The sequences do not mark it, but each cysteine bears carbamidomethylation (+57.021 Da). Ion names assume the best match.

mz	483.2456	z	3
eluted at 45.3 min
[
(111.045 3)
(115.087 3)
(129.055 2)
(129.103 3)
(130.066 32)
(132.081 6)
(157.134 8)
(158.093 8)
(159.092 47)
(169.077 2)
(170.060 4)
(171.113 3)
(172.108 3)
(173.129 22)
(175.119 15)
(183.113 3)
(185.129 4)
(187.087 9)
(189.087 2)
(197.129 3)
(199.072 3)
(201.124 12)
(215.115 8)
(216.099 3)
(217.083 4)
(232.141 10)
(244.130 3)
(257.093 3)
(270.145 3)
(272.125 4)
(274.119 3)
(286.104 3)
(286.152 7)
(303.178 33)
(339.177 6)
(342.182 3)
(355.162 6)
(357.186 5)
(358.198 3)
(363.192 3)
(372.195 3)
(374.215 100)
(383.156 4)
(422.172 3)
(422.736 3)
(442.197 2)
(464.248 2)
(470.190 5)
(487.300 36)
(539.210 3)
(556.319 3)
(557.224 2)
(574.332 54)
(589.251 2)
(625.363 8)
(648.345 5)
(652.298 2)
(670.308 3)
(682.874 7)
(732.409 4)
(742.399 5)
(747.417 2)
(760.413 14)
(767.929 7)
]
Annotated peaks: 175.119 = y1, 232.141 = y2, 303.178 = y3, 374.215 = y4, 487.300 = y5, 574.332 = y6, 760.413 = y7, 201.124 = b2, 589.251 = b6, 158.093 = y1-NH3, 215.115 = y2-NH3, 286.152 = y3-NH3, 357.186 = y4-NH3, 556.319 = y6-H2O, 742.399 = y7-H2O, 372.195 = y7-NH3^2, 183.113 = b2-H2O, 270.145 = b3-H2O, 670.308 = b7-H2O, 173.129 = a2, 157.134 = int IA-CO, 185.129 = int IA, 189.087 = int SE-CO, 199.072 = int SE-H2O, 217.083 = int SE, 272.125 = int N[+0.9840]GV, 274.119 = int WS, 159.092 = imm. W
Proposed peptide: ISSEN[+0.9840]GVWSIAAGR (0.99)
Modifications: deamidation on N5
Chemical formula: C62H98N18O22
Intensity explained: 71%
Bond coverage: 9 of 13
Protein: Alsin (ALS2, Q96Q42)
Protein's organism: Homo sapiens
Neutral mass: 1446.715 Da

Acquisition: The sample derives from Homo sapiens. Enzyme used for proteolysis: trypsin. The peptide ions were fragmented by HCD.